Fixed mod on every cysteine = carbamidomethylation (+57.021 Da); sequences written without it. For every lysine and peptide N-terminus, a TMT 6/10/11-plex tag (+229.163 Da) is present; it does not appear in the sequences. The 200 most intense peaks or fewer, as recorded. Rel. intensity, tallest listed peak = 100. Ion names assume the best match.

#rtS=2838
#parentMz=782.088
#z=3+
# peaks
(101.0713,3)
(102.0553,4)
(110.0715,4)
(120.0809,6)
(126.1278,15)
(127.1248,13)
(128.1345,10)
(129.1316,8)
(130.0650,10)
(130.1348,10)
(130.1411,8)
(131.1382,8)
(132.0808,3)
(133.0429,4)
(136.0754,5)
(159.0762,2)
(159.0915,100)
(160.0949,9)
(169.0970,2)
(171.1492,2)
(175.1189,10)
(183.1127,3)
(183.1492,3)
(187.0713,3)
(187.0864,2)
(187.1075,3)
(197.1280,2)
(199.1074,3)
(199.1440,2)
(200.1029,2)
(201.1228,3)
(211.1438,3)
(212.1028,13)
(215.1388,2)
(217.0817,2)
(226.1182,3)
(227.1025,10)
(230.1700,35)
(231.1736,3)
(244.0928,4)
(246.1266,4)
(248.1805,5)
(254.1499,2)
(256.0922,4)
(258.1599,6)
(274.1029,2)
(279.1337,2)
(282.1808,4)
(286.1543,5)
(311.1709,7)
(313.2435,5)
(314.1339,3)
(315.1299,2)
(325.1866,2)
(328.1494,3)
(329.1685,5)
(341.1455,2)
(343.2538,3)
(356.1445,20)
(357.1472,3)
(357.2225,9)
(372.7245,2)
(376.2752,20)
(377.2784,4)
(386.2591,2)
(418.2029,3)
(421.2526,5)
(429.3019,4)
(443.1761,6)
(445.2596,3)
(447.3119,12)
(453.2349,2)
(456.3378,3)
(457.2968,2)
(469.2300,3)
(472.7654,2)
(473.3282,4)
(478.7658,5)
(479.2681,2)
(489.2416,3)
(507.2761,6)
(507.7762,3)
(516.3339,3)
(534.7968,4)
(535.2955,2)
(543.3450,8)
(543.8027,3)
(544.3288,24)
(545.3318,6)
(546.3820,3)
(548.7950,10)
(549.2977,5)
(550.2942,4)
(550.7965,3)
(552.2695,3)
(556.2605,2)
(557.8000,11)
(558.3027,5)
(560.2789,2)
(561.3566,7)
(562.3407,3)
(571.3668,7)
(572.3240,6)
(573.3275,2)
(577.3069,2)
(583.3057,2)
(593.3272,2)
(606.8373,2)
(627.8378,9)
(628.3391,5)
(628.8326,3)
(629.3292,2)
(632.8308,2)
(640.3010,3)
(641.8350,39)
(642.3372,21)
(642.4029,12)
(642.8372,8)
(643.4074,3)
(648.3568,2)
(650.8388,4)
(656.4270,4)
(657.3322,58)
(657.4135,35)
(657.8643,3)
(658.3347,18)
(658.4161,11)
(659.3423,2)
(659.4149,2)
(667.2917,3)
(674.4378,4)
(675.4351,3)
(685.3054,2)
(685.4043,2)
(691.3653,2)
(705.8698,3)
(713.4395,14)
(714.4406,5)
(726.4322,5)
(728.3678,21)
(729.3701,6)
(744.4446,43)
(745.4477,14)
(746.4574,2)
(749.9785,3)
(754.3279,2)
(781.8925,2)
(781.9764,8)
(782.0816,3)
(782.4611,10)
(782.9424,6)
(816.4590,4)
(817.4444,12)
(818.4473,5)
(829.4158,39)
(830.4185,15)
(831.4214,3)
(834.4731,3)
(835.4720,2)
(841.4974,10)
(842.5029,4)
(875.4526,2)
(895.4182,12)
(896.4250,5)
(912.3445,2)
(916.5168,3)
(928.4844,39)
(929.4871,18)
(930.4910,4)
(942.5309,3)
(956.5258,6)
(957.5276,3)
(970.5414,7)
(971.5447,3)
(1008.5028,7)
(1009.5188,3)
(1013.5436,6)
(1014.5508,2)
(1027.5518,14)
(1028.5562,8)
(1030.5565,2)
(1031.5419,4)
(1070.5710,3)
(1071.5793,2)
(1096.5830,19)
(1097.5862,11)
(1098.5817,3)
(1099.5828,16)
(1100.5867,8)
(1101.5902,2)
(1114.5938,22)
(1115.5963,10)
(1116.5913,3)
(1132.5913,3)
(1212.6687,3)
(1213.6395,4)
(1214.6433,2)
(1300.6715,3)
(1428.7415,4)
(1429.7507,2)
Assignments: none
Shortlist: no reliable match
Precursor neutral mass: 2343.242 Da

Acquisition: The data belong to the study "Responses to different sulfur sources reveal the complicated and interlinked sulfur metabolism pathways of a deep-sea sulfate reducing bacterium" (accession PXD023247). Sample organism: Oceanidesulfovibrio marinus. Conditions of this sample: run type: fraction series; strain: CS1; material: cells. Protease for the digest: trypsin. Acquisition: HCD on Q Exactive Plus.